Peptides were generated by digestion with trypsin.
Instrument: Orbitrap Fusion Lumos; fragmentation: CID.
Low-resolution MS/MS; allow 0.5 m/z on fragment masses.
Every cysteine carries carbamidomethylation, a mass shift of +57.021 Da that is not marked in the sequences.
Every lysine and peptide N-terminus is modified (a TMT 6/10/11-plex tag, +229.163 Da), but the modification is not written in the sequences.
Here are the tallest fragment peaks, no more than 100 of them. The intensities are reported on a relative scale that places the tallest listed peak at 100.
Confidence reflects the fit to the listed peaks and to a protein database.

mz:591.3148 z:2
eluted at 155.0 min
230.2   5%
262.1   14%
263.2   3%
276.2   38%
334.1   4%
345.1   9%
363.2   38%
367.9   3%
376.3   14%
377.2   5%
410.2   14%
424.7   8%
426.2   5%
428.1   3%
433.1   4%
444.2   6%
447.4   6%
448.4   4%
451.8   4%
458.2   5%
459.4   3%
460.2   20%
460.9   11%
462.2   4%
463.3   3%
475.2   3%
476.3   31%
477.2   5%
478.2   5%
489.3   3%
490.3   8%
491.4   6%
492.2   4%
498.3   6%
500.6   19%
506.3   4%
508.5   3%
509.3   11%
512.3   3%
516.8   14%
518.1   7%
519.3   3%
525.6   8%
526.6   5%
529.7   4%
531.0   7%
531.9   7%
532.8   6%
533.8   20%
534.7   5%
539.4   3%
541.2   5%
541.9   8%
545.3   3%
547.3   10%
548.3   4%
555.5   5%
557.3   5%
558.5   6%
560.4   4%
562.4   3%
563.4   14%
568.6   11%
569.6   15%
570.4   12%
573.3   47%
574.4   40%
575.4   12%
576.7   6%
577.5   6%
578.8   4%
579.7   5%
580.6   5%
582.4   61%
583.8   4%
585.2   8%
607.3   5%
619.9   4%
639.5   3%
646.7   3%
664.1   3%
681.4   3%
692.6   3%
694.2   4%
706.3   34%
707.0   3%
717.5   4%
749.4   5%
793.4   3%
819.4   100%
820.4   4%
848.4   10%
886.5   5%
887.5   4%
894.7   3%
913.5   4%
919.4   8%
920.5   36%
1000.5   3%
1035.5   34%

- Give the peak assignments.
  y2 at 262.1; y3 at 363.2; y4 at 476.3; b1 at 345.1; b2 at 444.2; b3 at 607.3; b4 at 706.3; b5 at 819.4; b6 at 920.5; b7 at 1035.5; y4-H2O at 458.2; y5-H2O at 557.3; b2-H2O at 426.2; parent-H2O++ at 582.4; y4 isotope at 477.2

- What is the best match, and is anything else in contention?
  DVYVITDQ (confident, 99%)

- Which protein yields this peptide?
  Transmembrane glycoprotein NMB (Gpnmb, Q6P7C7), residues 228 to 235.

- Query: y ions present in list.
  y2, y3 and y4.